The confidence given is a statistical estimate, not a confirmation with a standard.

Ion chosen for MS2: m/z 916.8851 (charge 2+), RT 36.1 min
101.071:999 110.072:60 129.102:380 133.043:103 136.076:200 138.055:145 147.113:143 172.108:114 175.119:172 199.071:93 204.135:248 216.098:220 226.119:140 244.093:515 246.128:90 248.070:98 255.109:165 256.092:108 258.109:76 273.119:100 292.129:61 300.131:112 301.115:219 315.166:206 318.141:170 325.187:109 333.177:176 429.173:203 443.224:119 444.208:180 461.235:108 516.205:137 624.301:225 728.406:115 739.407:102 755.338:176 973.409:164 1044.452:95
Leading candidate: (cam)-ADGQSC(cam)LASMMYQEGK, probability 0.70; else anything else, probability 0.30
Neutral mass: 1831.756 Da
Peak annotations: 147.113 (y1), 204.135 (y2), 333.177 (y3), 461.235 (y4), 624.301 (y5), 755.338 (y6), 973.409 (y8), 1044.452 (y9), 244.093 (b2), 301.115 (b3), 429.173 (b4), 516.205 (b5), 129.102 (y1-H2O), 315.166 (y3-H2O), 443.224 (y4-H2O), 444.208 (y4-NH3), 101.071 (a1), 216.098 (a2), 273.119 (a3), 248.070 (int. SC(cam)), 258.109 (int. QE), 292.129 (int. YQ), 133.043 (immonium C(cam)), 136.076 (immonium Y)

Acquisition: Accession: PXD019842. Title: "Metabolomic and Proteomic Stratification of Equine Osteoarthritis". Sample from Equus caballus. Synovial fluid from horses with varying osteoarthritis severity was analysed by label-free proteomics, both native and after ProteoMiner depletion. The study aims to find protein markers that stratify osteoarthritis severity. Sample conditions: material: synovial fluid; extract: native (no depletion). Protease used: trypsin. Acquisition was done on Q Exactive.